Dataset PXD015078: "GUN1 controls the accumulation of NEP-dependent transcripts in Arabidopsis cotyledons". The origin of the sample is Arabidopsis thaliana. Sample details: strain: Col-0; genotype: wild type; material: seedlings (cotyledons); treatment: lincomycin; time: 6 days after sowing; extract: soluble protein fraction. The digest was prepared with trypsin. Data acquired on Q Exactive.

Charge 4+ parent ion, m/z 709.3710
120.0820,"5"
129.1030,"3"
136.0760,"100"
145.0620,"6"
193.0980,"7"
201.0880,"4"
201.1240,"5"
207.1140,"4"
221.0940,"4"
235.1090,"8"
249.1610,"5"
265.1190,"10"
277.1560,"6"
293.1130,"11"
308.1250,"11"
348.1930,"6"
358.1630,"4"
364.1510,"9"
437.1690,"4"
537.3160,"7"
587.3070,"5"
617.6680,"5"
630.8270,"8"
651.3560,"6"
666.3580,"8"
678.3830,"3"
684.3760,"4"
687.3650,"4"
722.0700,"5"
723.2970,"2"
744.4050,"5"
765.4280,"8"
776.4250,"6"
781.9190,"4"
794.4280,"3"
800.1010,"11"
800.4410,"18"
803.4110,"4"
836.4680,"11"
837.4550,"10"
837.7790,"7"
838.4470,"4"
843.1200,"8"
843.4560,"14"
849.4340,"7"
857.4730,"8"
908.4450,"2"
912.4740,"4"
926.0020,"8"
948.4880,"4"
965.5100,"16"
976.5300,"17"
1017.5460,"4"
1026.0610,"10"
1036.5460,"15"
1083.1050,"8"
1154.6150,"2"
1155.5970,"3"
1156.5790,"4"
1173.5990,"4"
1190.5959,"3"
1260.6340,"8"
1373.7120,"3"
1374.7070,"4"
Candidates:
1. SGYEAYLVTHNLLISHAEAVEAYRK 99%
Molecular formula: C128H196N34O39 | Mass error: +5.3 ppm | Share of listed intensity explained: 85% | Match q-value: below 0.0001 | Measured neutral mass: 2833.455 Da | Residues whose order the peaks leave open: S1-G2, A22-K25
Ions assigned:
120.0820,"5" [?]
129.1030,"3" [y1-18]
136.0760,"100" [Y immonium]
145.0620,"6" [b2]
193.0980,"7" [int. GY-28]
201.0880,"4" [int. EA]
201.1240,"5" [int. VT]
207.1140,"4" [int. AY-28]
221.0940,"4" [int. GY]
235.1090,"8" [int. AY]
249.1610,"5" [int. YL-28]
265.1190,"10" [int. YE-28]
277.1560,"6" [int. YL]
293.1130,"11" [int. YE]
308.1250,"11" [b3]
348.1930,"6" [int. AYL]
358.1630,"4" [?]
364.1510,"9" [int. YEA]
437.1690,"4" [b4]
537.3160,"7" [y4]
587.3070,"5" [y10^2+]
617.6680,"5" [y16^3+]
630.8270,"8" [y11^2+]
651.3560,"6" [y17^3+]
666.3580,"8" [y5]
678.3830,"3" [?]
684.3760,"4" [y18^3+]
687.3650,"4" [y12^2+]
722.0700,"5" [y19^3+]
723.2970,"2" [?]
744.4050,"5" [?]
765.4280,"8" [y6]
776.4250,"6" [y20^3+]
781.9190,"4" [?]
794.4280,"3" [?]
800.1010,"11" [y21^3+]
800.4410,"18" [y14^2+]
803.4110,"4" [?]
836.4680,"11" [y7]
837.4550,"10" [?]
837.7790,"7" [?]
838.4470,"4" [?]
843.1200,"8" [y22^3+]
843.4560,"14" [y22^3+ isotope]
849.4340,"7" [?]
857.4730,"8" [y15^2+]
908.4450,"2" [?]
912.4740,"4" [?]
926.0020,"8" [y16^2+]
948.4880,"4" [y8-17]
965.5100,"16" [y8]
976.5300,"17" [y17^2+]
1017.5460,"4" [y18-17^2+]
1026.0610,"10" [y18^2+]
1036.5460,"15" [y9]
1083.1050,"8" [?]
1154.6150,"2" [?]
1155.5970,"3" [y10-18]
1156.5790,"4" [y10-17]
1173.5990,"4" [y10]
1190.5959,"3" [?]
1260.6340,"8" [y11]
1373.7120,"3" [y12]
1374.7070,"4" [y12 isotope]